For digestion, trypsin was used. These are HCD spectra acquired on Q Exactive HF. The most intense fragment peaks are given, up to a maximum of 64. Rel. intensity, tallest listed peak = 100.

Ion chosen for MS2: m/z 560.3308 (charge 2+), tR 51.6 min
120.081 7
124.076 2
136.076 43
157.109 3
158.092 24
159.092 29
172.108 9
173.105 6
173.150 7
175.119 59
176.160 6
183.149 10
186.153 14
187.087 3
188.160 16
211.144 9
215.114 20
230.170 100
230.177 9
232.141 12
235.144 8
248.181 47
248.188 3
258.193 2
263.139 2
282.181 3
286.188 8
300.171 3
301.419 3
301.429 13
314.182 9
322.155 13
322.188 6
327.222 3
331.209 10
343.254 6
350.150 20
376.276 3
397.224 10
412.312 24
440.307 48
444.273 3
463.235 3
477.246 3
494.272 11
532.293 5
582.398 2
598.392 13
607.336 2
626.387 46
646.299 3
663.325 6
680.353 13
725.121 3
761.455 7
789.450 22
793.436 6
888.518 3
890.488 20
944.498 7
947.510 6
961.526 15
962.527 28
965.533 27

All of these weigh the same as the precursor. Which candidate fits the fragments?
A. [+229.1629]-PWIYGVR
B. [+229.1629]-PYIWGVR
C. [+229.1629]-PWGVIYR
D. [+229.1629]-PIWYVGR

D, [+229.1629]-PIWYVGR. b and y ions matched to peaks: 8 for A, 6 for B, 4 for C and 12 for D.

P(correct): 99%
Annotated peaks: tag ion 230.170, y1 175.119, b2 440.307, b3 626.387, Imm-Y 136.076, Imm-W 159.092, a2 412.312, y1-NH3 158.092, b4 789.450, y2-NH3 215.114, WY internal 350.150, y5 680.353, a3 598.392, WY-CO internal 322.155, y2 232.141, y4 494.272, y3 331.209, y6++ 397.224, y3-NH3 314.182, YV-CO internal 235.144, a4 761.455, y6 793.436, y5-NH3 663.325, b1 327.222, y1-H2O 157.109, b5 888.518, IWY internal 463.235, IW internal 300.171, y4-NH3 477.246, YV internal 263.139